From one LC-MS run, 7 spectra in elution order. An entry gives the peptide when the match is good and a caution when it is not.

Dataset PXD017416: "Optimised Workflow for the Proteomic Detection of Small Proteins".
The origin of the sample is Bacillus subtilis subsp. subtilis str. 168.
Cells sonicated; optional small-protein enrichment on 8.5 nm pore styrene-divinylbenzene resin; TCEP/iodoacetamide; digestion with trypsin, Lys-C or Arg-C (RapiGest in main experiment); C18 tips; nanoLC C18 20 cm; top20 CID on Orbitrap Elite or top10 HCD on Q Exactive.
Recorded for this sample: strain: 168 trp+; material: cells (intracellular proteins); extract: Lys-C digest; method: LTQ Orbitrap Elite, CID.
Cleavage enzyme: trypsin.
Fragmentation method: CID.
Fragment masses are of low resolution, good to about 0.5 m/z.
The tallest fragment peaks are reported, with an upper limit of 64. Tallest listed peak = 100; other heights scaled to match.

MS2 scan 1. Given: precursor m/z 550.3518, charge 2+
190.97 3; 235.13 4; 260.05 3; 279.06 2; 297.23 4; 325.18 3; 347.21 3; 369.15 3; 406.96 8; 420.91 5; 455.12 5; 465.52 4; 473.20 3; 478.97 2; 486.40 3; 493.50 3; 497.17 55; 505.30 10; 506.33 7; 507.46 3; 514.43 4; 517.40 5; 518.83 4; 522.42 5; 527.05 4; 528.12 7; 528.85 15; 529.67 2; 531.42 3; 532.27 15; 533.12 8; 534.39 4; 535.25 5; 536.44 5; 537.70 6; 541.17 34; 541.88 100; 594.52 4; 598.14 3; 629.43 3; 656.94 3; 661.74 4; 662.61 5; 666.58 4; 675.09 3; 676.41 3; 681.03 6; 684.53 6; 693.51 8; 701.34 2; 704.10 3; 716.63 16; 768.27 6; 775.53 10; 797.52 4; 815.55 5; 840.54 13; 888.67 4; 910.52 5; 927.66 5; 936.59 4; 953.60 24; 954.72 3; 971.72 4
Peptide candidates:
#1 (+26)-QGIIRVFLK: likely
Fragment matches: 297.23 is a3, 325.18 is b3, 541.17 is p-H2O²⁺, 594.52 is b5, 676.41 is b6-NH3, 693.51 is b6, 775.53 is y6, 840.54 is b7, 888.67 is y7, 927.66 is y8-H2O, 936.59 is b8-NH3, 953.60 is b8, 954.72 is b8+i

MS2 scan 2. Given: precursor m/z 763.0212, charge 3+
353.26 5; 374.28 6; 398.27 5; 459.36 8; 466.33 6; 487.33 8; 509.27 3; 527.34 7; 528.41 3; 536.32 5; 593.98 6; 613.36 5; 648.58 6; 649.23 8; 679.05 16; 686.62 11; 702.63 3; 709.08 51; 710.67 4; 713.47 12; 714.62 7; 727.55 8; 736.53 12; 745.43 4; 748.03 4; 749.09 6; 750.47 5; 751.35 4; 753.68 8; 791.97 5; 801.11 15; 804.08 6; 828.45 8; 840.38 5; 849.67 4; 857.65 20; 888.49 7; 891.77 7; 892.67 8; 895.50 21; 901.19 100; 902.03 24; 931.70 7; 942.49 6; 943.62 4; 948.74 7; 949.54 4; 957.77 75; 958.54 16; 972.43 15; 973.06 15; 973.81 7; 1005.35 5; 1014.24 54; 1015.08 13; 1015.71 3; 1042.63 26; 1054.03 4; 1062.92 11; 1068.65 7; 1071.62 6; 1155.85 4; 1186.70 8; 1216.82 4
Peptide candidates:
#1 YPIISIEDGLDENDWEGH(cam)K: possible
#2 YPIISIEDGLDENDWE(cam)GHK: unlikely
Fragment matches for the leading candidate: 374.28 is b3, 398.27 is y3, 487.33 is b4, 527.34 is y4, 528.41 is y4+i, 593.98 is y9²⁺, 679.05 is y11²⁺, 709.08 is y18³⁺, 713.47 is y5, 714.62 is y5+i, 736.53 is y12²⁺, 801.11 is y13²⁺, 828.45 is y6, 857.65 is y14²⁺, 901.19 is y15²⁺, 931.70 is b8, 942.49 is y7, 943.62 is y7+i, 957.77 is y16²⁺, 1014.24 is y17²⁺, 1062.92 is y18²⁺, 1071.62 is y8, 1186.70 is y9, 1216.82 is b11

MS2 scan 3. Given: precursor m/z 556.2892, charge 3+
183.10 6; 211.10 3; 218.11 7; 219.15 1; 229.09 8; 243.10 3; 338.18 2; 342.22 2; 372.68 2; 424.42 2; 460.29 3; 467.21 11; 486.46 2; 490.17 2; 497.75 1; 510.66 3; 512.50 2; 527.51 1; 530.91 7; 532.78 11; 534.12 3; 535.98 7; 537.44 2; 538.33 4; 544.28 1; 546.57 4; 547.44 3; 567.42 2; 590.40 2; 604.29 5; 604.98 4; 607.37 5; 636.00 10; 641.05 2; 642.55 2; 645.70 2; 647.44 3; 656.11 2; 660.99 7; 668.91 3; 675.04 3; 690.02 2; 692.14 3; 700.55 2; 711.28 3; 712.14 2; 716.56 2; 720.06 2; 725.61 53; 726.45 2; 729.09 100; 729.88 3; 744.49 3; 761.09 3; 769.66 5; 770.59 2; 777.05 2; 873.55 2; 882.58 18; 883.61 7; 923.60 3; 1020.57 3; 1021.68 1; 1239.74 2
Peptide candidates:
#1 (+26)-ALGEHLFEHFIEAK: probable
Fragment matches: 183.10 is a2, 211.10 is b2, 218.11 is y2, 460.29 is y4, 467.21 is y11³⁺, 530.91 is b9²⁺, 590.40 is y5-NH3, 604.29 is b10²⁺, 607.37 is y5, 636.00 is y10²⁺, 647.44 is b6, 660.99 is b11²⁺, 725.61 is b12²⁺, 729.09 is y12²⁺, 744.49 is y6, 761.09 is b13²⁺, 873.55 is y7, 923.60 is b8, 1020.57 is y8, 1021.68 is y8+i

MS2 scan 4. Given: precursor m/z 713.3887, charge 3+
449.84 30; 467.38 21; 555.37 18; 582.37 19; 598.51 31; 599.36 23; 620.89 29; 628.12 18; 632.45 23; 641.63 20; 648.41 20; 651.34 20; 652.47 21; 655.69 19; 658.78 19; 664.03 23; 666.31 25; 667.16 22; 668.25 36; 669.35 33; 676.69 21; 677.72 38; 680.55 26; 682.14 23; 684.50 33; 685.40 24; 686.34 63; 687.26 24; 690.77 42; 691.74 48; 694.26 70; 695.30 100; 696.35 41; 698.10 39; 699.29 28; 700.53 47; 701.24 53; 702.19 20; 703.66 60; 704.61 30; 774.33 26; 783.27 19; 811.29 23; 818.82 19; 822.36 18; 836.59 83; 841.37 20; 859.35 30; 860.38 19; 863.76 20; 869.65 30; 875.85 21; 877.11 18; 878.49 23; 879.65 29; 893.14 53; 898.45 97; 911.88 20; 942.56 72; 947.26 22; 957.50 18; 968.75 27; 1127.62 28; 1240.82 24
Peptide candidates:
#1 (+26)-VEVIGC(cam)SRSLLPDPVETLK: unlikely
Fragment matches: 449.84 is y8²⁺, 467.38 is b4, 555.37 is b10-H2O²⁺, 620.89 is b11²⁺, 666.31 is b6-H2O, 684.50 is y12²⁺ or b6, 686.34 is y6, 687.26 is y6+i, 836.59 is y15²⁺, 893.14 is y16²⁺, 898.45 is y8, 942.56 is y17²⁺, 1127.62 is b10, 1240.82 is b11

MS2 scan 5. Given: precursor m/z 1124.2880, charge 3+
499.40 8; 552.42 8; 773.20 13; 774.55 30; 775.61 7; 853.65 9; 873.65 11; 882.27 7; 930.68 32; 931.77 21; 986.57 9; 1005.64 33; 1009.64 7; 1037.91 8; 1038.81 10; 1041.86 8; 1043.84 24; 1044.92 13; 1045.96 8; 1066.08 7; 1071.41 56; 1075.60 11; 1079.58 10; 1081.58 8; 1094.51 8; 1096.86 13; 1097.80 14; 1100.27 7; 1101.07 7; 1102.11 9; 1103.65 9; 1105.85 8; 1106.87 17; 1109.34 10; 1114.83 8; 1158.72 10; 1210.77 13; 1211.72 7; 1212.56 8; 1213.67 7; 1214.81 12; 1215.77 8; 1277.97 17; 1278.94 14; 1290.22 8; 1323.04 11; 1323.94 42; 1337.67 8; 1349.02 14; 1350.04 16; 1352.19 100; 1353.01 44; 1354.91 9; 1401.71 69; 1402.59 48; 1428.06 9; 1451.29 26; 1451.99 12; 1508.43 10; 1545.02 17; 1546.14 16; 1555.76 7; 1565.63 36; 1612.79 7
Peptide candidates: not identified

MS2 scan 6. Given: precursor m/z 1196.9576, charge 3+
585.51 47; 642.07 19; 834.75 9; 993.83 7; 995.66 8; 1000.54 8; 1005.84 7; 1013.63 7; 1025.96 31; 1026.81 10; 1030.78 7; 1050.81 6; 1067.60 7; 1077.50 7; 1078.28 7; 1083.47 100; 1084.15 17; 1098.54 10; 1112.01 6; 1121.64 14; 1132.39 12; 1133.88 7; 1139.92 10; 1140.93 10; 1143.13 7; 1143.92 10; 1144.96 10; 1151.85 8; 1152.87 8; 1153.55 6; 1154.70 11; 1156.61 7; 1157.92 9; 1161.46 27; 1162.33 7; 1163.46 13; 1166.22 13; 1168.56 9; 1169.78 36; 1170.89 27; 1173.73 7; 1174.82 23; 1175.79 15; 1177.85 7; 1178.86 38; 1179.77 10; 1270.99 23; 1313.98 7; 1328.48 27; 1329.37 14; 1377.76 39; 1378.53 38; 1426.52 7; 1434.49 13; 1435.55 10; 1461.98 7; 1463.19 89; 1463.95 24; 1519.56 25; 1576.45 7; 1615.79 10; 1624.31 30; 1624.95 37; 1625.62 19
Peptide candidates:
#1 LNIPIIGIVDTNC(cam)DPDEIDVVIPAN(deam)DDAIRAVK: unlikely
#2 LNIPIIGIVDTN(deam)C(cam)DPDEIDVVIPANDDAIRAVK: unlikely
Fragment matches for the leading candidate: 834.75 is b8, 1013.63 is y28³⁺, 1025.96 is y19²⁺, 1083.47 is y20²⁺, 1121.64 is y31³⁺ or a11, 1154.70 is y21-H2O²⁺, 1163.46 is y21²⁺, 1270.99 is y23²⁺, 1328.48 is y24²⁺, 1463.19 is y27²⁺, 1519.56 is y28²⁺, 1576.45 is y29²⁺, 1615.79 is y30-H2O²⁺, 1624.95 is y30²⁺

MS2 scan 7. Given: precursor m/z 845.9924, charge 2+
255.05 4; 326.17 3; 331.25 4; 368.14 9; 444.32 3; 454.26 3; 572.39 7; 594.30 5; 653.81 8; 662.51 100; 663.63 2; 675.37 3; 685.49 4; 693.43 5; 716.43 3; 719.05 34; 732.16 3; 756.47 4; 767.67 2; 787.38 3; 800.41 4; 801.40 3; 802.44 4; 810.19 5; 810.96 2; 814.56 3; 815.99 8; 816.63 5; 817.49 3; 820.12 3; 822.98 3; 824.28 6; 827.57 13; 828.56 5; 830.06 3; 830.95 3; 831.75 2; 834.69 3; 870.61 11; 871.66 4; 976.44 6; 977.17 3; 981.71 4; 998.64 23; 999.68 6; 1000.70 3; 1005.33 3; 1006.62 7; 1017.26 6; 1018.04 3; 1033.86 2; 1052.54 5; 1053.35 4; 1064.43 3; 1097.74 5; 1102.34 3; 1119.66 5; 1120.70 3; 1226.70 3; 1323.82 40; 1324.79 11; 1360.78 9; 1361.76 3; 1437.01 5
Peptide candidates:
#1 (+26)-VELPEVQNAIQIALK: probable
Fragment matches: 255.05 is b2, 331.25 is y3, 368.14 is b3, 444.32 is y4, 572.39 is y5, 594.30 is b5, 653.81 is y12-H2O²⁺ or y12-NH3²⁺, 662.51 is y12²⁺, 675.37 is b6-H2O, 685.49 is y6, 693.43 is b6, 719.05 is y13²⁺, 756.47 is y7, 870.61 is y8, 871.66 is y8+i, 981.71 is y9-NH3, 998.64 is y9, 999.68 is y9+i, 1006.62 is b9, 1097.74 is y10, 1119.66 is b10, 1120.70 is b10+i, 1226.70 is y11, 1323.82 is y12, 1324.79 is y12+i, 1360.78 is b12, 1361.76 is b12+i, 1437.01 is y13